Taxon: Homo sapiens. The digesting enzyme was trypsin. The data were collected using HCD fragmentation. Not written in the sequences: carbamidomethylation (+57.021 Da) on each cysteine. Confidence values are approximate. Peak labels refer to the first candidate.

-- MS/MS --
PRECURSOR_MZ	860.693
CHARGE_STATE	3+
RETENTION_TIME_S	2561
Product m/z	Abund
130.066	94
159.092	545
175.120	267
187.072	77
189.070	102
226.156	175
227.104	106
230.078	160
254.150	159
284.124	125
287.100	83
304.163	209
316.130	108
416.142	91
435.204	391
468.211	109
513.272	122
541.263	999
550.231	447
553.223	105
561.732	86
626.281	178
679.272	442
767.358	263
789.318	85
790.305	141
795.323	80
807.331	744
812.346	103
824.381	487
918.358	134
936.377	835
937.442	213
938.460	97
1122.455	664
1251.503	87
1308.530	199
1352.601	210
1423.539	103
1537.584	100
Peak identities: 175.120 [y1]; 304.163 [y2]; 435.204 [y3]; 550.231 [y4]; 679.272 [y5]; 807.331 [y6]; 936.377 [y7]; 1122.455 [y8]; 561.732 [y8++]; 1251.503 [y9]; 1308.530 [y10]; 1423.539 [y11]; 1537.584 [y12]; 789.318 [y6-H2O]; 790.305 [y6-NH3]; 918.358 [y7-H2O]; 553.223 [y8-NH3++]; 187.072 [int(GE)]; 227.104 [int(EP)]; 230.078 [int(ND)]; 284.124 [int(GEP)]; 287.100 [int(NDG)]; 316.130 [int(EW)]; 416.142 [int(NDGE)]; 626.281 [int(PEGLND)]; 159.092 [immonium W]
Best match: [Acetyl]-M[Oxidation]GLTGEPEGLNDGEWEQEDMER [0.99]
Chemical formula: C105H158N28O44S2 | Bonds covered: 12 of 21 | Neutral mass: 2579.057 Da | Order not fixed by the main ion series: M1-L10